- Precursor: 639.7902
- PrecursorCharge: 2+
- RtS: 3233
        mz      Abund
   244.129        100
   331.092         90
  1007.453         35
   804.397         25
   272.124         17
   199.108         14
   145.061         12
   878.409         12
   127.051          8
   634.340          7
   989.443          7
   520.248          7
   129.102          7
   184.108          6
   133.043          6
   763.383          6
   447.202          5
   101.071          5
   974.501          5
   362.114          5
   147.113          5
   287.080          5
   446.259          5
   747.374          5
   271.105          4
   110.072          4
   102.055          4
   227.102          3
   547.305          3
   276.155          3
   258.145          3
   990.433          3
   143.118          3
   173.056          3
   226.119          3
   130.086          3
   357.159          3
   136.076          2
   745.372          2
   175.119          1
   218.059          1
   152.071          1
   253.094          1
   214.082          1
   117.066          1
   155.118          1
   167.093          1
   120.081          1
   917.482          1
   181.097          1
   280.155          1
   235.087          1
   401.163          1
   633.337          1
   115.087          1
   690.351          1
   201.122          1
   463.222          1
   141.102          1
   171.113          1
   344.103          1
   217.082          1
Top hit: [+57.0215]-DVEDESTGLEK
Confidence in the match: 75%
Other contenders: D[+57.0215]VEDESTGLEK [10%]
Same sequence; the site is what is uncertain.
From protein: Serpin B5 (SERPINB5, P36952)
Observed mass: 1277.566 Da
Annotated peaks (top candidate): imm E (102.055), y1-H2O (129.102), y1-NH3 (130.086), internal-GL-CO (143.118), a1 (145.061), y1 (147.113), internal-GL (171.113), b1 (173.056), internal-ES (217.082), a2 (244.129), y2-H2O (258.145), b2 (272.124), y2 (276.155), b3 (401.163), y4 (446.259), y5 (547.305), y6 (634.340), y7-H2O (745.372), y7 (763.383), y8 (878.409), y9-H2O (989.443), y9-NH3 (990.433), y9 (1007.453)

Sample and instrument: The biological material was derived from Homo sapiens. The sample: material: skin stratum corneum (tape strip); clinical group: actinic keratosis lesion. Digested with trypsin. The measurements used Q Exactive as the mass spectrometer and HCD for fragmentation.